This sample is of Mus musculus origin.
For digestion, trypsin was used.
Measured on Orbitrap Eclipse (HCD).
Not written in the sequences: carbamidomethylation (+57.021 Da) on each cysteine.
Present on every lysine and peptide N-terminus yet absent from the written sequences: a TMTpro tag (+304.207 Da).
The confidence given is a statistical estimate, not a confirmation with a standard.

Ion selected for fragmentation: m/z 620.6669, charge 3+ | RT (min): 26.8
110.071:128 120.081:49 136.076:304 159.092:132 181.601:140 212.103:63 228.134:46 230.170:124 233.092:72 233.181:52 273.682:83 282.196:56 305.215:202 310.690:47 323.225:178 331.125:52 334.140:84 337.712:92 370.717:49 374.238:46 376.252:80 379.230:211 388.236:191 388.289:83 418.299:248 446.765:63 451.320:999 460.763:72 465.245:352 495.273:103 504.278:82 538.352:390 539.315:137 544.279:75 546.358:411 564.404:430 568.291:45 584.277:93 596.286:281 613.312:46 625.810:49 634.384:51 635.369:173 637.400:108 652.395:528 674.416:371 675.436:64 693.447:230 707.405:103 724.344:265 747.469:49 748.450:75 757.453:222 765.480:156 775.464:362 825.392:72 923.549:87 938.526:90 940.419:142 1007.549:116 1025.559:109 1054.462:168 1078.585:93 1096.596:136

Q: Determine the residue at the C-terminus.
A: K = lysine.

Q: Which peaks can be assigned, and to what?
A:
451.320 → y1
564.404 → y2
693.447 → y3
465.245 → b1
596.286 → b2
724.344 → b3
825.392 → b4
940.419 → b5
1054.462 → b6
675.436 → y3-H2O
568.291 → a2
331.125 → internal TDN
305.215 → cleaved tag

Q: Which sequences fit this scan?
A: {"CMQTDNLELK": "99%"}